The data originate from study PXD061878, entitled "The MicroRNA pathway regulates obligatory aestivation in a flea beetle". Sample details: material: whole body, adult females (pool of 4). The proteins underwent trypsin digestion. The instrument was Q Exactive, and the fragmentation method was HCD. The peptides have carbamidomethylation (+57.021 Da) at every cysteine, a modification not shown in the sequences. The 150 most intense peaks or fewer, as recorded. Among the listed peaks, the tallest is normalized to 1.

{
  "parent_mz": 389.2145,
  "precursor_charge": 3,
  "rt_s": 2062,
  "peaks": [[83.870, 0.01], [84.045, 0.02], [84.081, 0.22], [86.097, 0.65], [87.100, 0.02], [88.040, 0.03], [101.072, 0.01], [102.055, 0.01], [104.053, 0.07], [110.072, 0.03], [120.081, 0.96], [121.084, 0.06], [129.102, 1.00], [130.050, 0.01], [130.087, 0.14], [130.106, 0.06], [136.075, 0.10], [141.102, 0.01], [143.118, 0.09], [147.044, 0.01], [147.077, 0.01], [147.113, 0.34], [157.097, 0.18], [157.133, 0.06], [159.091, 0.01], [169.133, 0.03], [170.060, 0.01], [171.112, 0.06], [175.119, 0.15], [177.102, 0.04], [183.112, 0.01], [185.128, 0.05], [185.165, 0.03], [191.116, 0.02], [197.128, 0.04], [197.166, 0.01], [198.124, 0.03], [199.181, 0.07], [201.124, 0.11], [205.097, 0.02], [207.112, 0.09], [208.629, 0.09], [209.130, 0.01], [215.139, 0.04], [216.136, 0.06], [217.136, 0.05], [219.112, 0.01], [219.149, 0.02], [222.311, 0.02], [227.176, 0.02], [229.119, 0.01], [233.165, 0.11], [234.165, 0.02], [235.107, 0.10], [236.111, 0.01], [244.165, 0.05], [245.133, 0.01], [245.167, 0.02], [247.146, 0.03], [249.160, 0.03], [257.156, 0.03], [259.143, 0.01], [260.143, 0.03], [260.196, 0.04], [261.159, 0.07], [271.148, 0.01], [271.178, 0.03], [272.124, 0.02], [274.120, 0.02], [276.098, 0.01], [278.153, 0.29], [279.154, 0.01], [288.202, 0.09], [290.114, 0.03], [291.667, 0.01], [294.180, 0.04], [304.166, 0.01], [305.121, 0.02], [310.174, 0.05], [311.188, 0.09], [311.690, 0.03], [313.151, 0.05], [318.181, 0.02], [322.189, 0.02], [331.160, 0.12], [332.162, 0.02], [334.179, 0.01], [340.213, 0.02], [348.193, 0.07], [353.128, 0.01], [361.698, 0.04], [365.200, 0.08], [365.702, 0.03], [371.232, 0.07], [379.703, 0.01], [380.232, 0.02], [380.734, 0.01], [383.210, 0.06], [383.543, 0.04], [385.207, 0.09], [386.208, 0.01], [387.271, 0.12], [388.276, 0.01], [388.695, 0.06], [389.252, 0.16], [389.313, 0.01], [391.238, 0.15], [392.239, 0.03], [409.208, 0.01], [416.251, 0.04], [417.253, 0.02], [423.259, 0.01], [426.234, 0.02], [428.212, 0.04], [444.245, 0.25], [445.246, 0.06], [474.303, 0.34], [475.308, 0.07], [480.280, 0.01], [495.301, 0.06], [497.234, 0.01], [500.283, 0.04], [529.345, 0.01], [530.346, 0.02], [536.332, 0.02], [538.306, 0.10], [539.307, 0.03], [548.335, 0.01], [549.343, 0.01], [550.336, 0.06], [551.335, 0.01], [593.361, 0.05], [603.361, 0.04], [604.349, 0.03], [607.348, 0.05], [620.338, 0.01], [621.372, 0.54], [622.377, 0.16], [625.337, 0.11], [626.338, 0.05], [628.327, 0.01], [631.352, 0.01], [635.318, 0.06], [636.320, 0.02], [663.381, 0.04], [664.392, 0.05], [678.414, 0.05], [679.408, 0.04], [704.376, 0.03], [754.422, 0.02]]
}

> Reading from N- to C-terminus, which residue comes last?
Lysine, written K.

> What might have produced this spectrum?
SKDLPSFLMK
How sure: 99%

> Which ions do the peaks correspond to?
immonium K-NH3 (84.081), immonium L/I (86.097), immonium L/I isotope (87.100), immonium D (88.040), immonium M (104.053), immonium F (120.081), immonium F isotope (121.084), y1-H2O (129.102), y1-NH3 (130.087), y1-H2O isotope (130.106), y1 (147.113), b2-H2O (198.124), b2 (216.136), y2-H2O (260.143), y2 (278.153), y2 isotope (279.154), y5-H2O 2+ (304.166), b3-H2O (313.151), b3 (331.160), internal PSF (332.162), internal SFL (348.193), y6 2+ (361.698), parent-H2O 3+ (383.210), parent-H2O 3+ isotope (383.543), y3 (391.238), y3 isotope (392.239), a4 (416.251), a4 isotope (417.253), b4-H2O (426.234), b4 (444.245), internal LPSF (445.246), y4 (538.306), y4 isotope (539.307), y5 (625.337), y5 isotope (626.338), b6 (628.327), y6-H2O (704.376)

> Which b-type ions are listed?
b2, b3, b4 and b6.

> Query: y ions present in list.
y1, y2, y3, y4, y5 and y6.

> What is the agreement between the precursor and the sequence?
That is an error of +0.3 ppm, since the calculated m/z is 389.2144.

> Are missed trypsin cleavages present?
The enzyme failed to cut after K2, giving a count of 1.